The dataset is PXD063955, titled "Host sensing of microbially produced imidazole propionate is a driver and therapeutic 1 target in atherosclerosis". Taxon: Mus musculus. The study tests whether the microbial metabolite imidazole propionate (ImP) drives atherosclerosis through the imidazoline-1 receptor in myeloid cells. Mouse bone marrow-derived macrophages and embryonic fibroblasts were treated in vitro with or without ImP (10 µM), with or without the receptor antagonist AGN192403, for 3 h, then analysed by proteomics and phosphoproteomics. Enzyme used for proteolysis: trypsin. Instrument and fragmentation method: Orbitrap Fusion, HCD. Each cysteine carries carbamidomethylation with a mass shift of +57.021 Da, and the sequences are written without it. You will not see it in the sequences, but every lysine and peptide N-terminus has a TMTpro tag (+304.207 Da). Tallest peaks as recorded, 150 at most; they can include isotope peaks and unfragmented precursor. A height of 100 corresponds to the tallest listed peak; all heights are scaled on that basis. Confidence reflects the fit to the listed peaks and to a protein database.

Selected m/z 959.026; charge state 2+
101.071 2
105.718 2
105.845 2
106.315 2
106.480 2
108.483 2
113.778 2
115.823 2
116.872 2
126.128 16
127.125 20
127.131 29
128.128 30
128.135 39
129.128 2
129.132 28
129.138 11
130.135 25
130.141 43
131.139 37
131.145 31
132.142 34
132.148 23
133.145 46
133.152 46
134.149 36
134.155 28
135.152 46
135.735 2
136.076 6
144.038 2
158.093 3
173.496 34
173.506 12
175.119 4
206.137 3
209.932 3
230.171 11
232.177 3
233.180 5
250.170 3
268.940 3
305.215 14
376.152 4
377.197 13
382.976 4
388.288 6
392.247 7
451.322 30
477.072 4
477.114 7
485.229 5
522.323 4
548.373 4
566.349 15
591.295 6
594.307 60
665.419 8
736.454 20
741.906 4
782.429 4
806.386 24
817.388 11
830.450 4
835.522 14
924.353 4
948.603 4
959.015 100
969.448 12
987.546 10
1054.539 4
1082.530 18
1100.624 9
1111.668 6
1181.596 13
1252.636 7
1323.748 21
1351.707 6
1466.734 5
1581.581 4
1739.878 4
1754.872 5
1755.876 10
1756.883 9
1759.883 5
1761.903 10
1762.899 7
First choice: SSDPDYLVAVDK
Estimated confidence: 0.99
Chemical formula: C73[13C]14H139N15[15N]4O28
Matched intensity: 71%
Bonds covered: 9 of 11
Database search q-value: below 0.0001
Residues the ladder does not order: S2-D3, P4-D5
Peak labels: [(451.32, "y1+ +K"), (566.35, "y2+ +D"), (665.42, "y3+ +V"), (736.45, "y4+ +A"), (835.52, "y5+ +V"), (948.60, "y6+ +L"), (1111.67, "y7+ +Y"), (1323.75, "y9+ +PD"), (392.25, "b1+ +S"), (594.31, "b3+ +SD"), (806.39, "b5+ +PD"), (969.45, "b6+ +Y"), (1082.53, "b7+ +L"), (1181.60, "b8+ +V"), (1252.64, "b9+ +A"), (1351.71, "b10+ +V"), (1466.73, "b11+ +D"), (1054.54, "a7+"), (376.15, "int PDY"), (136.08, "immonium Y"), (305.22, "tag ion"), (126.13, "tag reporter"), (127.13, "tag reporter"), (127.13, "tag reporter"), (128.13, "tag reporter"), (128.14, "tag reporter"), (129.13, "tag reporter"), (129.13, "tag reporter"), (129.14, "tag reporter"), (130.14, "tag reporter"), (130.14, "tag reporter"), (131.14, "tag reporter"), (131.15, "tag reporter"), (132.14, "tag reporter"), (132.15, "tag reporter"), (133.15, "tag reporter"), (133.15, "tag reporter"), (134.15, "tag reporter"), (134.16, "tag reporter"), (135.15, "tag reporter")]